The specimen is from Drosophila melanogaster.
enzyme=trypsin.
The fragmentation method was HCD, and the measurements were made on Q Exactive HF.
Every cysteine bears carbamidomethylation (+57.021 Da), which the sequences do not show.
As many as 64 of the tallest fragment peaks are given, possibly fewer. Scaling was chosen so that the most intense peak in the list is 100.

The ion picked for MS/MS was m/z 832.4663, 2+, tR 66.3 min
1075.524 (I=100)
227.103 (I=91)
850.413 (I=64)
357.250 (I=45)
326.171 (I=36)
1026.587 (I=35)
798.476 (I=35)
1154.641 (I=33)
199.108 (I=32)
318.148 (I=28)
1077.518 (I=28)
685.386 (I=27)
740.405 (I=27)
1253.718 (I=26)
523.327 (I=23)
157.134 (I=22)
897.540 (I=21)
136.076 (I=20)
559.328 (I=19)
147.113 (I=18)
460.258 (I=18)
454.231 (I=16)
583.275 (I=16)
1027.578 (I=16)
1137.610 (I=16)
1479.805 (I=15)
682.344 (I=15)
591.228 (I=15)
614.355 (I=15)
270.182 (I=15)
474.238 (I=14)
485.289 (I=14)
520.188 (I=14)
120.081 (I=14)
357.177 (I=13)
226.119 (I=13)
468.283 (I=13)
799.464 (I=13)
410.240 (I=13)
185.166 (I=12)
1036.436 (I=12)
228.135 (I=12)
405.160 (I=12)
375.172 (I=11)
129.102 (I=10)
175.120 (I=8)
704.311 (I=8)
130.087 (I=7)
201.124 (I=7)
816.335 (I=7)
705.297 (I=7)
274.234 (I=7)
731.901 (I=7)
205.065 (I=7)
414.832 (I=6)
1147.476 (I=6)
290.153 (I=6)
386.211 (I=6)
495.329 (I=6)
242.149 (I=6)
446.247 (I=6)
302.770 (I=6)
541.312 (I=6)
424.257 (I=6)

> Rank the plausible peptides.
ALPEVQEVLAEQPLK [very high]

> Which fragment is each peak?
147.113 y1, 357.250 y3, 614.355 y5, 685.386 y6, 798.476 y7, 897.540 y8, 1026.587 y9, 1154.641 y10, 1253.718 y11, 1479.805 y13, 740.405 y13 2+, 129.102 y1-H2O, 130.087 y1-NH3, 468.283 y4-NH3, 1137.610 y10-NH3, 731.901 y13-NH3 2+, 157.134 a2, 326.171 internal PEV, 357.177 internal EVQ, 454.231 internal PEVQ, 583.275 internal PEVQE, 682.344 internal PEVQEV